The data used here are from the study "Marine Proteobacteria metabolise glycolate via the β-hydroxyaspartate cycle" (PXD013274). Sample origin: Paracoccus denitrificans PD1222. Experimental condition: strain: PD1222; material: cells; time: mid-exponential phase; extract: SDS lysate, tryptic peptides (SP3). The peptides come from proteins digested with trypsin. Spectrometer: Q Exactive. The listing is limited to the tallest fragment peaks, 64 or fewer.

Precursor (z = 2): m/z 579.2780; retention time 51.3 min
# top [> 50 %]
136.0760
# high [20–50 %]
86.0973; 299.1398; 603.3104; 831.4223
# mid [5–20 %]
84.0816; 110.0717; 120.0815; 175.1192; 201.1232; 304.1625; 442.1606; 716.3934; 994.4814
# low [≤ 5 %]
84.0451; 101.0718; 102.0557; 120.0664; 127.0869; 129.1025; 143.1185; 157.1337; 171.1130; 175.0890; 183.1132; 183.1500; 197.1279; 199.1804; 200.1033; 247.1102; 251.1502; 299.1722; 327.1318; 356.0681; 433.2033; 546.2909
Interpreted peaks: immonium Y (136.0760), a_2 (299.1398), immonium L/I (86.0973), y_7 (831.4223), y_5 (603.3104), y_6 (716.3934), y_1 (175.1192), b_3 (442.1606), y_8 (994.4814), y_2 (304.1625), b_2 (327.1318), internal LG-CO (143.1185), immonium E-H2O (84.0451), immonium E (102.0557), y_3 (433.2033), y_4 (546.2909), internal LG (171.1130)
Candidate: YYDLGIEER (confidence 99%)
Modified residues: none; Formula: C52H76N12O18; Calculated mass: 1156.5401 Da; Share of listed intensity explained: 83%; Cleavages seen: 8 of 8; Protein match: Isocitrate dehydrogenase [NADP] (Pden_2961, A1B6A1); Organism: Paracoccus denitrificans; Precursor neutral mass: 1156.541 Da